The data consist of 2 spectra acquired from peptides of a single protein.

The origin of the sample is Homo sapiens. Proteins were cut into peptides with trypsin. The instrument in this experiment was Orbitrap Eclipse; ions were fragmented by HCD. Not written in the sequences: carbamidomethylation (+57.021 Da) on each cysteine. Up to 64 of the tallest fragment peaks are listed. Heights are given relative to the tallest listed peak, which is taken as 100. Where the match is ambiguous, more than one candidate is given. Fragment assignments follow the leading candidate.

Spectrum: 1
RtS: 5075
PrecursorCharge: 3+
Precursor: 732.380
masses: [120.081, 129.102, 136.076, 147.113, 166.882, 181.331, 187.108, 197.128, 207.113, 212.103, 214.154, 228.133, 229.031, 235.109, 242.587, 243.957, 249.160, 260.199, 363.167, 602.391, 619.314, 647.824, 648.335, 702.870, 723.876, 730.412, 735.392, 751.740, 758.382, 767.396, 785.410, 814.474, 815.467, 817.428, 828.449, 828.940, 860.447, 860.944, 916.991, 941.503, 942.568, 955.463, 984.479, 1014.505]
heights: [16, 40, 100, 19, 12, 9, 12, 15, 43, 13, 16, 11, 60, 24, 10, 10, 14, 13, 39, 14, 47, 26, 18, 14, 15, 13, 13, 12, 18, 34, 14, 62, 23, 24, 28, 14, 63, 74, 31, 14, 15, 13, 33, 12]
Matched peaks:
m/z 136.08: Y immonium
m/z 860.94: y16++ iso1
m/z 860.45: y16++
m/z 814.47: y8+
m/z 207.11: a2+
m/z 129.10: y1-H2O+
m/z 363.17: b3+
m/z 767.40: y14++
m/z 916.99: y17++
m/z 828.45: y16-CH4SO++
m/z 235.11: b2+
m/z 147.11: y1+
m/z 758.38: y14-H2O++
m/z 942.57: y9+
m/z 602.39: y6+
m/z 702.87: y13++
m/z 260.20: y2+
m/z 187.11: int SV
Top hit: YAQISVEM(+15.99)DVTKPDLSAALK (0.99)

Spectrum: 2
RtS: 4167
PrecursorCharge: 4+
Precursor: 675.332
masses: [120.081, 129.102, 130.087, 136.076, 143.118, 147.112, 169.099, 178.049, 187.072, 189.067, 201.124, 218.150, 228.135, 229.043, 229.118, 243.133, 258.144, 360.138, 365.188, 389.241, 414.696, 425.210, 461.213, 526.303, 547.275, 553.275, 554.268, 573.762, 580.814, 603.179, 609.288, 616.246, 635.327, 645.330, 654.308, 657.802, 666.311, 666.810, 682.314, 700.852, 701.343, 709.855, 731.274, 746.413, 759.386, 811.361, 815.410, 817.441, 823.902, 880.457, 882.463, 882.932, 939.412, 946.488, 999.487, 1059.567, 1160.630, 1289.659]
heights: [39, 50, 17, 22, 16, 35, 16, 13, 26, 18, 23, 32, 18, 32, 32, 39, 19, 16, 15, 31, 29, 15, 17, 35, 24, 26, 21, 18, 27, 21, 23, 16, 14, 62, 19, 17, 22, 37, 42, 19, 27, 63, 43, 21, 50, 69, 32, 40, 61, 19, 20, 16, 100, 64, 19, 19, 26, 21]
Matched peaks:
m/z 939.41: b8+
m/z 811.36: b7+
m/z 946.49: y9+
m/z 709.86: y13++
m/z 645.33: y12++
m/z 823.90: y15++
m/z 129.10: y1-H2O+
m/z 759.39: y14++
m/z 682.31: b6+
m/z 817.44: y8+
m/z 243.13: int IE
m/z 147.11: y1+
m/z 815.41: y15-NH3++
m/z 229.12: int EV
m/z 218.15: y2+
m/z 580.81: y11++
m/z 701.34: y13-NH3++
m/z 553.28: b5+
m/z 1160.63: y11+
m/z 547.28: y5+
m/z 201.12: y2-NH3+
m/z 746.41: y7+
m/z 1289.66: y12+
m/z 700.85: y13-H2O++
m/z 1059.57: y10+
m/z 880.46: y16++
m/z 228.14: int VQ
m/z 130.09: y1-NH3+
m/z 461.21: b8-H2O++
m/z 360.14: int EET
m/z 425.21: b4+
m/z 365.19: y7-NH3++
Top hit: TSHVQEEQIEVEETIEAAKAEEAK (0.99)

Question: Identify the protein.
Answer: Neurofilament light polypeptide (NEFL, P07196).

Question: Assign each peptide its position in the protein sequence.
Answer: YAQISVEMDVTKPDLSAALK (240-259), TSHVQEEQIEVEETIEAAKAEEAK (444-467).

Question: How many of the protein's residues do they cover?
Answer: 8% of the sequence (44 out of 543 residues).